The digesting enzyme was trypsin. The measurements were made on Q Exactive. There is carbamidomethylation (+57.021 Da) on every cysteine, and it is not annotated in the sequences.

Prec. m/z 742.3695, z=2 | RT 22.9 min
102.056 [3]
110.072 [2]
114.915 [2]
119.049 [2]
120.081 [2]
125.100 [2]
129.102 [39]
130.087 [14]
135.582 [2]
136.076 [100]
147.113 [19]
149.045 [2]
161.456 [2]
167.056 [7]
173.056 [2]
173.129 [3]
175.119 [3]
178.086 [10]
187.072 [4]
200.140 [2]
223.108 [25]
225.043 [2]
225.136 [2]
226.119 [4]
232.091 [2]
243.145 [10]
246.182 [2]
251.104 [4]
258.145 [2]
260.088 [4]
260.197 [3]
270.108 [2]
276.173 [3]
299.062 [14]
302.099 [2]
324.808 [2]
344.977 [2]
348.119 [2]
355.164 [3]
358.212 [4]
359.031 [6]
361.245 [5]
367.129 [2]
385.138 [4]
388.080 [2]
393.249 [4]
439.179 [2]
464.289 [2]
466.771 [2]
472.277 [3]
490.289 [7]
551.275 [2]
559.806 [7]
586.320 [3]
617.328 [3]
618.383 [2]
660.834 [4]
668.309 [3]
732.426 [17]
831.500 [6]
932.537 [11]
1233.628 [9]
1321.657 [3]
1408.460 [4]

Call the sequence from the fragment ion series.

The precursor's neutral mass is 1482.724 Da, given m/z 742.3695 and charge 2+.

Reading from the C-terminal end, the y series starts at water plus a proton (19.018):
y1 147.113: +128.095 = K
y2 260.197: +113.084 = L/I
y3 361.245: +101.048 = T
y4 490.289: +129.044 = E
y5 618.383: +128.094 = K
y6 732.426: +114.043 = N
y7 831.500: +99.074 = V
y8 932.537: +101.037 = T
y? 1233.628: +301.091 = a mass that would fit D + W
Going from the last y ion to the whole peptide (MH+): 250.10 = a mass that would fit S + Y

Putting the steps together: [gap 250.10][gap 301.091]TVNKETLK. This is not a full sequence. L stands for leucine or isoleucine, which have the same mass.

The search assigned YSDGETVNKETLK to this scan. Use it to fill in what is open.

The gap of 250.10 is YS, calculated 250.095.
The gap of 301.091 is DGE, calculated 301.091.
Whole peptide: calculated 1482.720 Da, measured 1482.724.

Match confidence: 99%
Fragment assignments:
ion	m/z
y1	147.113
y2	260.197
y3	361.245
y4	490.289
y5	618.383
y6	732.426
y7	831.500
y8	932.537
y8++	466.771
y10++	559.806
y11	1233.628
y11++	617.328
y12++	660.834
b2	251.104
y1-H2O	129.102
y1-NH3	130.087
y4-H2O	472.277
b3-H2O	348.119
a2	223.108
int DG	173.056
int GE	187.072
int NK	243.145
int KE	258.145
int SDG	260.088
int DGE	302.099
imm. E	102.056
imm. Y	136.076